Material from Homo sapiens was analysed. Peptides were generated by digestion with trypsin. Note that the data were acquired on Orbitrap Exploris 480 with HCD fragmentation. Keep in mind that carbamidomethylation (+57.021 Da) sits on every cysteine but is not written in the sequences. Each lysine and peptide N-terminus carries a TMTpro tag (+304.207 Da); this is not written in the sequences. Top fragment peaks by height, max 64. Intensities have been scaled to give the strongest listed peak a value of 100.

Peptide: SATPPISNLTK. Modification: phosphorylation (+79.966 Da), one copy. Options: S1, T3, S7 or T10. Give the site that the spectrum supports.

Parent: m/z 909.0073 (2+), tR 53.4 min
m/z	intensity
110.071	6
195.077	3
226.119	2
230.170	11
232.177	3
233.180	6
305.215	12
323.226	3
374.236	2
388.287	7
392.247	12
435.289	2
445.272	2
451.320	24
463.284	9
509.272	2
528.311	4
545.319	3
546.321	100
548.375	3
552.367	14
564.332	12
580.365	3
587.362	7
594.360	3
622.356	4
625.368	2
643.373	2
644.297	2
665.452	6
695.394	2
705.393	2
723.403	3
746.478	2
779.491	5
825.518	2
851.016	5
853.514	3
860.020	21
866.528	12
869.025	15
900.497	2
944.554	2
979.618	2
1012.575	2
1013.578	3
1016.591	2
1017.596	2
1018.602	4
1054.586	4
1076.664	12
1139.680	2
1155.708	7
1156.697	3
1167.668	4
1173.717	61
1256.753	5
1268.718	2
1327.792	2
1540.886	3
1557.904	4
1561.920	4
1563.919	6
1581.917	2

T3 accounts for b1 at 392.247 and b2 at 463.284, which S1 cannot do. Checked against y5 at 866.528, y7 at 1076.664 and y8 at 1173.717: T3 fits, no fit for S7. y2 at 552.367, y5 at 866.528 and y8 at 1173.717 can be explained by T3 but not by T10. T3 is the modified position, so the peptide reads SAT[Phospho]PPISNLTK.

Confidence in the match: 99%
Annotated peaks: 546.321 b3-H3PO4 | 1173.717 y8 | 451.320 y1 | 860.020 precursor-H3PO4 2+ | 552.367 y2 | 392.247 b1 | 866.528 y5 | 305.215 intact tag | 1076.664 y7 | 463.284 b2 | 1155.708 y8-H2O | 587.362 y8 2+ | 665.452 y3 | 779.491 y4 | 1256.753 y9-H3PO4 | 622.356 internal PPISNL | 1167.668 b9-H3PO4 | 1054.586 b8-H3PO4 | 853.514 b6-H3PO4 | 1156.697 y8-NH3 | 979.618 y6 | 1327.792 y10-H3PO4 | 435.289 a2 | 509.272 internal PPISN | 644.297 b3 | 1268.718 b10-H3PO4 | 643.373 b4-H3PO4 | 445.272 b2-H2O | 900.497 precursor-NH3 2+